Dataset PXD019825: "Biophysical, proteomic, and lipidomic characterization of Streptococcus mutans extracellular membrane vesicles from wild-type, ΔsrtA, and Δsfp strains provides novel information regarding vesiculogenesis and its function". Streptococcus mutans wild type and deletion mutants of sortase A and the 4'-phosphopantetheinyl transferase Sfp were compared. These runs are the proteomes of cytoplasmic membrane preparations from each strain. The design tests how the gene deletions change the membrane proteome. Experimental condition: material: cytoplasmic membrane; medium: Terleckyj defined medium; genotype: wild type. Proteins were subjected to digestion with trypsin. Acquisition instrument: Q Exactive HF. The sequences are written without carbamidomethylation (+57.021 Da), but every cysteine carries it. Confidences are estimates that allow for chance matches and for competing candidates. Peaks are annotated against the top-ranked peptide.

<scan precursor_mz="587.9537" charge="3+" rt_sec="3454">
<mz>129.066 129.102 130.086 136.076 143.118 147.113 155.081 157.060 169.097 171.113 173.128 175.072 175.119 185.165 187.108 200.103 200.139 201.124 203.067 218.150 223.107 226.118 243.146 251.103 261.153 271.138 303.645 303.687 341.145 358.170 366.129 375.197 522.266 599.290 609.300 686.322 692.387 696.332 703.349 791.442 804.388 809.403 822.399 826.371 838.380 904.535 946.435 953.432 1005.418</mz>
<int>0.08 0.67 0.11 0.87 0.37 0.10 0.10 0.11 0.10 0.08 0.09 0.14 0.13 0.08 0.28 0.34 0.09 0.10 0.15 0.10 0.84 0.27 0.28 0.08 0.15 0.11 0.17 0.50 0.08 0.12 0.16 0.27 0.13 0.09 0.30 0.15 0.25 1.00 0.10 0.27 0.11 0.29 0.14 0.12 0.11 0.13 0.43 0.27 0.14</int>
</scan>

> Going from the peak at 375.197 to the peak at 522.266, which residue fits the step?
gap=147.069; residue=phenylalanine (F); residue mass=147.068

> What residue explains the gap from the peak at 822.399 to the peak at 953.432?
It works out to 131.033, which fits methionine (M) (residue mass 131.040).

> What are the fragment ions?
m/z 147.113: y1 +K
m/z 261.153: y2 +N
m/z 375.197: y3 +N
m/z 522.266: y4 +F
m/z 609.300: y5 +S
m/z 696.332: y6 +S
m/z 809.403: y7 +I
m/z 203.067: b2 +SD
m/z 822.399: b7
m/z 953.432: b8 +M
m/z 129.102: y1-H2O
m/z 130.086: y1-NH3
m/z 243.146: y2-H2O
m/z 358.170: y3-NH3
m/z 271.138: b5-NH3^2
m/z 703.349: b6-H2O
m/z 804.388: b7-H2O
m/z 175.072: a2
m/z 136.076: immonium Y

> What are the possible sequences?
SDLNKYTMISSFNNK (prob. 0.99)
Further peaks fit a co-eluting peptide: SYDVLPPAMAKDDPYSAHTDR, charge 4, m/z 588.03; its peaks: y1 175.119, b2 251.103, b3 366.129, y5 599.290, y6 686.322, y8 946.435